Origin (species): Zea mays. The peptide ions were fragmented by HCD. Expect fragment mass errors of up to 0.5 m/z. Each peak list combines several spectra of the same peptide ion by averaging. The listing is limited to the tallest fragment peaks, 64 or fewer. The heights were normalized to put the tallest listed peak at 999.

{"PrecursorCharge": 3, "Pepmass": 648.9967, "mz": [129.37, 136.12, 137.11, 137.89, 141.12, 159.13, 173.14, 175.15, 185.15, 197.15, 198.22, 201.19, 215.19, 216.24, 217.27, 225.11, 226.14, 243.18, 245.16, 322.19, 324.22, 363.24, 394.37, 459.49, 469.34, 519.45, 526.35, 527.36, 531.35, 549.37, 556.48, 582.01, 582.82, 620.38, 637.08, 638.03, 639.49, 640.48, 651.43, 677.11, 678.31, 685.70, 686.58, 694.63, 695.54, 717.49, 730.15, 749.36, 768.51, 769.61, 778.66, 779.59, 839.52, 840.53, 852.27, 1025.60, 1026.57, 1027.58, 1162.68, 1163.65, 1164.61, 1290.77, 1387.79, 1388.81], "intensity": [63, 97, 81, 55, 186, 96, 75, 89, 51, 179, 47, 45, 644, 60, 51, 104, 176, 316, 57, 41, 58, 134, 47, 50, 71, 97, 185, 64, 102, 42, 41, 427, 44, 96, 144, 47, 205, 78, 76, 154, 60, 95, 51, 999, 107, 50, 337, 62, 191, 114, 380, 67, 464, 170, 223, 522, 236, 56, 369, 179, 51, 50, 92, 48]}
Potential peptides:
- ELFPAPQHWAELGFFR (prob. 0.99)
Mods: none
Explained intensity: 71%
Cleavages seen: 13 of 15
Fragment ions:
  175.15 y(1)
  322.19 y(2)
  526.35 y(4)
  639.49 y(5)
  768.51 y(6)
  839.52 y(7)
  1025.60 y(8)
  1162.68 y(9)
  582.01 y(9)^2
  1290.77 y(10)
  1387.79 y(11)
  694.63 y(11)^2
  730.15 y(12)^2
  778.66 y(13)^2
  519.45 y(13)^3
  852.27 y(14)^2
  243.18 b(2)
  637.08 y(10)-H2O^2
  225.11 b(2)-H2O
  215.19 a(2)
  159.13 imm. W
  527.36 y(4) iso1
  640.48 y(5) iso1
  769.61 y(6) iso1
  840.53 y(7) iso1
  1026.57 y(8) iso1
  1163.65 y(9) iso1
  1388.81 y(11) iso1